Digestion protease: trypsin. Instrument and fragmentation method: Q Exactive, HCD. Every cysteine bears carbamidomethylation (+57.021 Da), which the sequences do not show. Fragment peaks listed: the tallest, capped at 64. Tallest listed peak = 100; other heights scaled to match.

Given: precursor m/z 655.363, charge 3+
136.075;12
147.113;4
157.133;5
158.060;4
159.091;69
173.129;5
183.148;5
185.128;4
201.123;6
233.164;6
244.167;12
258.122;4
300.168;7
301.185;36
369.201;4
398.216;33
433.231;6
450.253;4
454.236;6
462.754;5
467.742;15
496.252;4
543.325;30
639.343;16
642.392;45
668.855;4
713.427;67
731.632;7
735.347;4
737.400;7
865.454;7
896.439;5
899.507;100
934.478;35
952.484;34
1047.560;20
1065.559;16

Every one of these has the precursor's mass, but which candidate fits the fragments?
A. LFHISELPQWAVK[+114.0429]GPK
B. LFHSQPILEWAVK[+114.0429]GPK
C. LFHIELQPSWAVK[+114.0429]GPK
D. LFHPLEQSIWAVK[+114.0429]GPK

Answer: D, LFHPLEQSIWAVK[+114.0429]GPK.

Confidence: very strong
Ions assigned:
147.113	y1
244.167	y2
301.185	y3
543.325	y4
642.392	y5
713.427	y6
899.507	y7
450.253	y7^2
398.216	b3
737.400	b6
369.201	b6^2
865.454	b7
433.231	b7^2
952.484	b8
1065.559	b9
934.478	b8-H2O
467.742	b8-H2O^2
1047.560	b9-H2O
233.164	a2
173.129	int. SI-CO
201.123	int. SI
258.122	int. WA
300.168	int. IW
159.091	imm(W)